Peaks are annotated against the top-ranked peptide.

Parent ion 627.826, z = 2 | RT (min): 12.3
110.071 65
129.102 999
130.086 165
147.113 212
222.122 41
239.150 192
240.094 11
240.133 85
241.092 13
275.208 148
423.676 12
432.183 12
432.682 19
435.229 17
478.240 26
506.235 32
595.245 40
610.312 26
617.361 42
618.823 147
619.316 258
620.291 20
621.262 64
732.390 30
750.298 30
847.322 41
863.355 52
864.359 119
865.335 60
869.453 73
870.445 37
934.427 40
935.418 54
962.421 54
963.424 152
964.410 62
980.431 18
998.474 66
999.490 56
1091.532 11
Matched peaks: 110.071 = immonium H | 129.102 = y1-18 | 130.086 = y1-17 | 147.113 = y1 | 239.150 = b2-18 | 240.133 = b2-17 | 275.208 = y2 | 432.183 = b7-18^2 | 432.682 = b7-17^2 | 435.229 = y7^2 | 506.235 = b4-17 | 617.361 = y5 | 618.823 = p-18^2 | 619.316 = p-17^2 | 621.262 = b5-17 | 732.390 = y6 | 750.298 = b6-17 | 863.355 = b7-18 | 864.359 = b7-17 | 869.453 = y7 | 962.421 = b8-18 | 963.424 = b8-17 | 980.431 = b8 | 998.474 = y8
Best match: QKEHDENVKK - firm, 99%
Monoisotopic mass: 1253.6364 Da | Explained intensity: 85% | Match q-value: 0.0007 | Protein's organism: Arabidopsis thaliana | Residues whose order the peaks leave open: Q1-K2, E6-V8

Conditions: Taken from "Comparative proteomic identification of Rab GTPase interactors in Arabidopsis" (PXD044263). Sample: Arabidopsis thaliana. Conditions of this sample: strain: Col-0; material: roots; treatment: naphthyl acetic acid; dose: 5 µM; time: 3 days after treatment (17 days growth); medium: 0.3x Murashige and Skoog, 1% sucrose, liquid; extract: anti-GFP co-immunoprecipitation of crosslinked microsomes. Digestion enzyme: trypsin. Note that the instrument was Q Exactive.